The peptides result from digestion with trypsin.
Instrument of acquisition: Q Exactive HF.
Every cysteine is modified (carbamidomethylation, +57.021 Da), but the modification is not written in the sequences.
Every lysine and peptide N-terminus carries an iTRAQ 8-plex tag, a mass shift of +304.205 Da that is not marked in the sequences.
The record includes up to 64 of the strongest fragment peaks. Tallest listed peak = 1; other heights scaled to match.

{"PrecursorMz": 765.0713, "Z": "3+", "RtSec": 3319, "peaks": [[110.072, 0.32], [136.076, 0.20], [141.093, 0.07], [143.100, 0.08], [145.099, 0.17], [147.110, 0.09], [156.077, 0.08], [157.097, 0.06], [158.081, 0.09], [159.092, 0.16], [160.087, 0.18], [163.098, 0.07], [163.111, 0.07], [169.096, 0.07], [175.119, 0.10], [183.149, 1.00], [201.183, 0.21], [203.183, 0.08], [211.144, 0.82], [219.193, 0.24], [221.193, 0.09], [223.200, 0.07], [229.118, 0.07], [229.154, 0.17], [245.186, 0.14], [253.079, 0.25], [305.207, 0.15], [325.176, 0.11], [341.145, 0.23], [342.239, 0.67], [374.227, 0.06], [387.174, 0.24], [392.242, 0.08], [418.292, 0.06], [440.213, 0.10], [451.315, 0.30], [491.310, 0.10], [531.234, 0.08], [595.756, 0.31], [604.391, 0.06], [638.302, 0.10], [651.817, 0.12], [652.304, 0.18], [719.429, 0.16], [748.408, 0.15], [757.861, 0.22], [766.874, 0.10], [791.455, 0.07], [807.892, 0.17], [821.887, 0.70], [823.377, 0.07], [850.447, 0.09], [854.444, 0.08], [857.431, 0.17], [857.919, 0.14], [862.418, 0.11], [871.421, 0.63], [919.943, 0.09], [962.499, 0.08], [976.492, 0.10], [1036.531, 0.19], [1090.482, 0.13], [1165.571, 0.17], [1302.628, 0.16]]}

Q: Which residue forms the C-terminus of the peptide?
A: L/I, that is, leucine or isoleucine.

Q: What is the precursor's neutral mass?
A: The expression (m/z − 1.00728) × 3 evaluates to 2292.192 Da.

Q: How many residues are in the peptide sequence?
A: It has 18 residues.

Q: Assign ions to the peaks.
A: y2 +LL (245.186), y3 +P (342.239), b1 +S (392.242), b2 +V (491.310), b3 +I (604.391), b4 +D (719.429), b7 +MAD (1036.531), b8 +E (1165.571), b9 +H (1302.628), b9²⁺ (651.817), b11²⁺ +PD (757.861), b12²⁺ +Q (821.887), b13²⁺ +V (871.421), b14²⁺ +P (919.943), b15²⁺ +L (976.492), b13-H2O²⁺ (862.418), internal PDQ (341.145), internal PDQV (440.213), immonium H (110.072)

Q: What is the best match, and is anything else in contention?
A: SVIDMADEHPDQVPLPLL - high, 99%

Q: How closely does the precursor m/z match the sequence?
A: The error is -2.5 ppm, given a calculated m/z of 765.0732.

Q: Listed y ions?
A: y2 and y3.

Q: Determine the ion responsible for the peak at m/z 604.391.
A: m/z 604.391 is due to b3, that is, the first 3 residues (SVI), charge 1+.

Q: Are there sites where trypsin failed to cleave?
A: Count: 0.